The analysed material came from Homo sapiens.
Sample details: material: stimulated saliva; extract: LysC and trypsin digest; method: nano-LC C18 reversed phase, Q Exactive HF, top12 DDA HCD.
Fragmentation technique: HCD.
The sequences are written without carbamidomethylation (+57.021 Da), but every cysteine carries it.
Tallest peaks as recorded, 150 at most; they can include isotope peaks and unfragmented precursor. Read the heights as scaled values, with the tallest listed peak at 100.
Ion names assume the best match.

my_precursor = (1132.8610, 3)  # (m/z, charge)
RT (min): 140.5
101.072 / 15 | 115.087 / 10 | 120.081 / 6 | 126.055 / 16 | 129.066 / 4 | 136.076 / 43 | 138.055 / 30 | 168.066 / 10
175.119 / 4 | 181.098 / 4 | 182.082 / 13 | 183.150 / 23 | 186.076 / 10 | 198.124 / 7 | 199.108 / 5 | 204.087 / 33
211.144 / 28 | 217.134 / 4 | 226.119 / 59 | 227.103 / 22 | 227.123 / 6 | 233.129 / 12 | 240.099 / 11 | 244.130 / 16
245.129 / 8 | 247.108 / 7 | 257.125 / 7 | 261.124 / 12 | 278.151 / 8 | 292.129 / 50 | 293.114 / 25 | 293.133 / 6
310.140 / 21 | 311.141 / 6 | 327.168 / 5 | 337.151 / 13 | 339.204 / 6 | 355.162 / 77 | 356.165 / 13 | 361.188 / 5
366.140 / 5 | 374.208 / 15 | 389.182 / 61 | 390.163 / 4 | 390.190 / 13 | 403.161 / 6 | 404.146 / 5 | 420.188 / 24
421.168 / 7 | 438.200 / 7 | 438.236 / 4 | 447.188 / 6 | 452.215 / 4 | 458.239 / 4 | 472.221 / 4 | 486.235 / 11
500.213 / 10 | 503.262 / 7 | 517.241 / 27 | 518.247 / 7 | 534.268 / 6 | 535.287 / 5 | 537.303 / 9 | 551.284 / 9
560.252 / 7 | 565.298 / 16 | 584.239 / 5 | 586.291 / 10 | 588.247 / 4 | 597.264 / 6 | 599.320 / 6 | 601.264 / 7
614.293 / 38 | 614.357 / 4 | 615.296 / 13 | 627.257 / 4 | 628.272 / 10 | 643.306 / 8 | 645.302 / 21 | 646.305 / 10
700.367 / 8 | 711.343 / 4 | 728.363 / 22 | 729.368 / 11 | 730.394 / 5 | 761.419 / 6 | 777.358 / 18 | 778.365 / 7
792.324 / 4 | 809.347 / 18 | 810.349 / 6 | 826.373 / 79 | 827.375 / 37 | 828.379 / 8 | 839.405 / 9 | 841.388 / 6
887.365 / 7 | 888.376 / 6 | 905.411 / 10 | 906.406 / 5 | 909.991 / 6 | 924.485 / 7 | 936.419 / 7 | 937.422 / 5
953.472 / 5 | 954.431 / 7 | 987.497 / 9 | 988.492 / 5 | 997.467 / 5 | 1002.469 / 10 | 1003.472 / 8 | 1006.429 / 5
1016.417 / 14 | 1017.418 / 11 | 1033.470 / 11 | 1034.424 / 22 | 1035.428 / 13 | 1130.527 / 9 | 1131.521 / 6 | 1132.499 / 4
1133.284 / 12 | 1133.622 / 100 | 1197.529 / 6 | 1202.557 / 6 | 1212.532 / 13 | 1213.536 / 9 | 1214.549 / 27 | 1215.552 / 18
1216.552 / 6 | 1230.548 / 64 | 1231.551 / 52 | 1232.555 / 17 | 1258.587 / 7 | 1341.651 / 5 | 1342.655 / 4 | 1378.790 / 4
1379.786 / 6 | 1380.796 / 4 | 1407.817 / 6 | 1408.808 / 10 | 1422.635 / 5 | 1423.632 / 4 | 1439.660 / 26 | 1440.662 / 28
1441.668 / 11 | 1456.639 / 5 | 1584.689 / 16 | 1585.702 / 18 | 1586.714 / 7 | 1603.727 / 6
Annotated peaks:
* 182.082 = y1 +Y
* 310.140 = y2 +Q
* 438.200 = y3 +Q
* 601.264 = y4 +Y
* 826.373 = y6 +PQ
* 954.431 = y7 +Q
* 1214.549 = y9 +PY
* 1439.660 = y11 +PQ
* 588.247 = b5
* 1034.424 = b9
* 1230.548 = b11 +PV
* 1456.639 = b13 +PE
* 1584.689 = b14 +Q
* 292.129 = y2-H2O
* 293.114 = y2-NH3
* 420.188 = y3-H2O
* 421.168 = y3-NH3
* 584.239 = y4-NH3
* 809.347 = y6-NH3
* 1197.529 = y9-NH3
* 1422.635 = y11-NH3
* 1585.702 = y12-NH3
* 627.257 = b6-H2O
* 887.365 = b8-H2O
* 1016.417 = b9-H2O
* 1212.532 = b11-H2O
* 560.252 = a5
* 1006.429 = a9
* 1202.557 = a11
* 337.151 = internal-PEQ-H2O
* 339.204 = internal-QPL
* 355.162 = internal-PEQ
* 374.208 = internal-PLY
* 389.182 = internal-YPQ
* 390.163 = internal-PYQ(+0.98)
* 447.188 = internal-GPYQ(+0.98)
* 452.215 = internal-PEQP
* 486.235 = internal-YPQP
* 517.241 = internal-QPYQ
* 551.284 = internal-PVPEQ
* 565.298 = internal-PEQPL
* 586.291 = internal-PYQ(+0.98)PV
* 599.320 = internal-PLYPQ
* 614.293 = internal-PQPYQ
* 645.302 = internal-PQYQQ
* 711.343 = internal-PQPYQP
* 728.363 = internal-PEQPLY
* 777.358 = internal-PYQPQY
* 101.072 = immonium Q
* 120.081 = immonium F
* 136.076 = immonium Y
* 293.133 = y2-H2O isotope
* 311.141 = y2 isotope
* 356.165 = internal-PEQ isotope
* 390.190 = internal-YPQ isotope
* 518.247 = internal-QPYQ isotope
* 615.296 = internal-PQPYQ isotope
* 646.305 = internal-PQYQQ isotope
* 729.368 = internal-PEQPLY isotope
* 778.365 = internal-PYQPQY isotope
* 810.349 = y6-NH3 isotope
* 827.375 = y6 isotope
* 828.379 = y6 2nd isotope
* 1017.418 = b9-H2O isotope
* 1035.428 = b9 isotope
* 1213.536 = b11-H2O isotope
* 1215.552 = y9 isotope
* 1216.552 = y9 2nd isotope
* 1231.551 = b11 isotope
* 1232.555 = b11 2nd isotope
* 1423.632 = y11-NH3 isotope
* 1440.662 = y11 isotope
* 1441.668 = y11 2nd isotope
* 1586.714 = y12-NH3 isotope
Proposed sequence: FGYGYGPYQ(+0.98)PVPEQPLYPQPYQPQYQQY
Confidence in the match: 90%
Theoretical neutral mass: 3395.5451 Da
Error: +4.7 ppm
Explained intensity: 62%
Bond coverage: 13 of 27
Species: Homo sapiens
Measured neutral mass: 3395.561 Da
Residues the ladder does not order: F1-Y5, G6-Q9, P10-V11, P12-E13, P15-Y17, P18-Q19, P20-Y21, P23-Q24